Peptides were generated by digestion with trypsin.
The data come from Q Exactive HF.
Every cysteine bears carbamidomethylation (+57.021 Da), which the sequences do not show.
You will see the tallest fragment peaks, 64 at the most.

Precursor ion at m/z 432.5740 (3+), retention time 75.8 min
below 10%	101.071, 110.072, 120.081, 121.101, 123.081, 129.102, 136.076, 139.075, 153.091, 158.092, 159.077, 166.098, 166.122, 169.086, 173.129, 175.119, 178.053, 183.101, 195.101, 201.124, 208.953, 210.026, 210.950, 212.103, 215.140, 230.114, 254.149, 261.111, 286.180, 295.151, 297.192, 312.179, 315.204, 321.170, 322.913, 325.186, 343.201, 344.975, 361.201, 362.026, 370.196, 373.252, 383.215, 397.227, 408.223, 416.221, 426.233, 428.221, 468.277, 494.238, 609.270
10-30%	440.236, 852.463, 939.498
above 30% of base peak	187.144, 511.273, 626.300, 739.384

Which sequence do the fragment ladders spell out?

In neutral form, the 3+ precursor at m/z 432.5740 has a mass of 1294.700 Da.

The y ladder begins at 19.018 (water plus a proton) and is read from the C-terminus:
y1 175.119: +156.101 = R
y2 312.179: +137.060 = H
y3 383.215: +71.036 = A
y4 440.236: +57.021 = G
y5 511.273: +71.037 = A
y6 626.300: +115.027 = D
y7 739.384: +113.084 = L/I
y8 852.463: +113.079 = L/I
y9 939.498: +87.035 = S
Taking the last y ion from MH+ leaves 356.21 = an unresolved gap

Series: b; read from: N-terminus; start: a proton (1.007):
b2 215.140: +214.133 = possibly L/I + T
b3 286.180: +71.040 = A

Joining the ladders at b 286.180 and y 939.498: 71.04 = A

What the steps support is [214.133]AASLLDAGAHR; they leave the rest open. Any L could be I.

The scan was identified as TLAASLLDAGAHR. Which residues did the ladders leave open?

214.133: TL, 214.132 by calculation
Peptide mass: 1294.699 Da (calculated).

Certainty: high
Peak assignments: 626.300 = y6, 739.384 = y7, 511.273 = y5, 187.144 = a2, 440.236 = y4, 852.463 = y8, 939.498 = y9, 215.140 = b2, 175.119 = y1, 230.114 = internal AAS, 609.270 = y6-NH3, 173.129 = internal SL-CO, 212.103 = internal AAS-H2O, 383.215 = y3, 370.196 = y7(2+), 201.124 = internal SL, 312.179 = y2, 295.151 = y2-NH3, 426.233 = b5-H2O, 286.180 = b3, 158.092 = y1-NH3, 159.077 = internal AS, 110.072 = imm H